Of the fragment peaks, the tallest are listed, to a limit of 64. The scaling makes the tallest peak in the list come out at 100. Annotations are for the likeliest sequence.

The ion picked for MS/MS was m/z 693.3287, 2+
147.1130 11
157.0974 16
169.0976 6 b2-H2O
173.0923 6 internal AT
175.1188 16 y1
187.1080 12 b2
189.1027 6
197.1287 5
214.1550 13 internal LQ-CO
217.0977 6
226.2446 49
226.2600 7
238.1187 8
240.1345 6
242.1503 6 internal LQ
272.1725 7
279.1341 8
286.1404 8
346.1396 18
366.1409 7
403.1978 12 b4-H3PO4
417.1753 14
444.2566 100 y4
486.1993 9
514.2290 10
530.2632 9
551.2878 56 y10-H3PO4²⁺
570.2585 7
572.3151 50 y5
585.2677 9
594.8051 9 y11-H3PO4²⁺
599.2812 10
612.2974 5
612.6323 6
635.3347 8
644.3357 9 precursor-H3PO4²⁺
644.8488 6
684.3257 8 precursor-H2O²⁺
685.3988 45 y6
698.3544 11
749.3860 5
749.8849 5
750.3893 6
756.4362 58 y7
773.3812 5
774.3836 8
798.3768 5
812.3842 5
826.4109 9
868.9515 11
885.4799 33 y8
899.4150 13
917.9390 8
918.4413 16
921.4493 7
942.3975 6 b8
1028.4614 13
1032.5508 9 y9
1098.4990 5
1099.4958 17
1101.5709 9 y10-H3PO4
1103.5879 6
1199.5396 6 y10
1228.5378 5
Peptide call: VSS(+79.97)FEALQPATR [firm]
Mods: phosphorylation on S3 | Explained intensity: 53% | Bond coverage: 8 of 11 | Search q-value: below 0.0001 | Order not shown by the fragments: V1-S2, P9-T11

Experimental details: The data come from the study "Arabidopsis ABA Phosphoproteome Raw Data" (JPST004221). Sample species: Arabidopsis thaliana. Recorded for this sample: strain: Col-0; genotype: wild type; material: root; treatment: abscisic acid (ABA); dose: 50 µM; time: 0 min; extract: phosphopeptide enrichment (HAMMOC). The peptides result from digestion with trypsin. Instrument used: Q Exactive. Fragmentation used: HCD.